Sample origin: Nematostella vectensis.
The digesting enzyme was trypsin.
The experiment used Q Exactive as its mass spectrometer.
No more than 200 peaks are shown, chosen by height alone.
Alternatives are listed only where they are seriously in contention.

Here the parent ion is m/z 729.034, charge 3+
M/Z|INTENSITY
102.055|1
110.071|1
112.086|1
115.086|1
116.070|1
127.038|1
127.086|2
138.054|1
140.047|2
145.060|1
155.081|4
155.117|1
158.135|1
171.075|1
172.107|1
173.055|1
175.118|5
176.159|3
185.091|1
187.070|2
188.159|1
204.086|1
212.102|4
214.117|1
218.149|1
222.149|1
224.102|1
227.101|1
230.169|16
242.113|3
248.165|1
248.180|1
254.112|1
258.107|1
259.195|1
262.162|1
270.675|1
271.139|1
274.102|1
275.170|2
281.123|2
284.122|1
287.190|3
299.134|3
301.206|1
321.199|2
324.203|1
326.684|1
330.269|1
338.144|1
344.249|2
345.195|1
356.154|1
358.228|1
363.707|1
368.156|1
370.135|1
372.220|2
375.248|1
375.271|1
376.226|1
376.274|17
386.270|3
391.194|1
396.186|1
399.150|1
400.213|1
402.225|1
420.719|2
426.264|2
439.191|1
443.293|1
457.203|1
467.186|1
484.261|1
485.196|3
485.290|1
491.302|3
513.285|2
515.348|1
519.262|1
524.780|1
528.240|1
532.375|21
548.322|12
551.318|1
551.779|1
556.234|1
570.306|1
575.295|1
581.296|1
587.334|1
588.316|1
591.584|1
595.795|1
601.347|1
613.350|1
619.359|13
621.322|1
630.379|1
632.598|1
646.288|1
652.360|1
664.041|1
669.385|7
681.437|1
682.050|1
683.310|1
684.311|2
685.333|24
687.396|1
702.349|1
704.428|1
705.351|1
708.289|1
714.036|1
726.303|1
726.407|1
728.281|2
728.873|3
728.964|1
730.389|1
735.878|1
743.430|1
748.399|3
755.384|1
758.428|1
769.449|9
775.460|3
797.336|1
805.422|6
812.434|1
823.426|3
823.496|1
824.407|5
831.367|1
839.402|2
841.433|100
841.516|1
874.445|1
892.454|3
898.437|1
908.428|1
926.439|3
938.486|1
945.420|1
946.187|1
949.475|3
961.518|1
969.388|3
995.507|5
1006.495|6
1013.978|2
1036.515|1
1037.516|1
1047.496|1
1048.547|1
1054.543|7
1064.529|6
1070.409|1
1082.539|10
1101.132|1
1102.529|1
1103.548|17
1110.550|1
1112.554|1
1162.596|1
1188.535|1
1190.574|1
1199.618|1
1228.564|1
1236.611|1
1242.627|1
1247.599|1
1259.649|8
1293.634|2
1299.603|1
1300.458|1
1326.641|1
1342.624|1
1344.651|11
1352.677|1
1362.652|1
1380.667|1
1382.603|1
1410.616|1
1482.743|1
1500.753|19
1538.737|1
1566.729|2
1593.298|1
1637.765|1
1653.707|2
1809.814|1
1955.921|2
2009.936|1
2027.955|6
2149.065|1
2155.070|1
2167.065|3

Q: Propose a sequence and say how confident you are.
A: (tmt)-RGPEGDPGSPGGSGEAGDK(tmt)
Confidence: 0.99
Runners-up: none

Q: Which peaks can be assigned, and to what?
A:
376.274,y1
491.302,y2
548.322,y3
619.359,y4
748.399,y5
805.422,y6
892.454,y7
949.475,y8
1006.495,y9
1103.548,y10
1190.574,y11
595.795,y11++
1247.599,y12
1344.651,y13
386.270,b1
443.293,b2
222.149,b2++
270.675,b3++
669.385,b4
726.407,b5
363.707,b5++
841.433,b6
938.486,b7
995.507,b8
1082.539,b9
1236.611,b11
1293.634,b12
1380.667,b13
1566.729,b15
1637.765,b16
1809.814,b18
601.347,y4-H2O
874.445,y7-H2O
1326.641,y13-H2O
426.264,b2-NH3
262.162,b3-NH3++
652.360,b4-NH3
326.684,b4-NH3++
823.426,b6-H2O
824.407,b6-NH3
1064.529,b9-H2O
581.296,b10-H2O++
1362.652,b13-H2O
1054.543,a9
1352.677,a13
1538.737,a15
127.086,internal GP-CO
145.060,internal GS
155.081,internal GP
173.055,internal GD
185.091,internal SP
187.070,internal EG
212.102,internal PGG
224.102,internal PGS-H2O
227.101,internal PE
242.113,internal PGS
258.107,internal GEA
274.102,internal SGE
284.122,internal GPE
299.134,internal GSPG
356.154,internal PGGSG
396.186,internal PGSPG
399.150,internal PEGD
485.196,internal PGGSGE
102.055,immonium E
112.086,immonium R-NH3
230.169,tag ion

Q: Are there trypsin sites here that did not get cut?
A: Missed after R1; count 1.

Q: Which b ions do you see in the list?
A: b1, b2, b3, b4, b5, b6, b7, b8, b9, b11, b12, b13, b15, b16 and b18.

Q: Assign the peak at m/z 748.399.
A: Peak m/z 748.399 -> y5: the last 5 residues (EAGDK), charge 1+.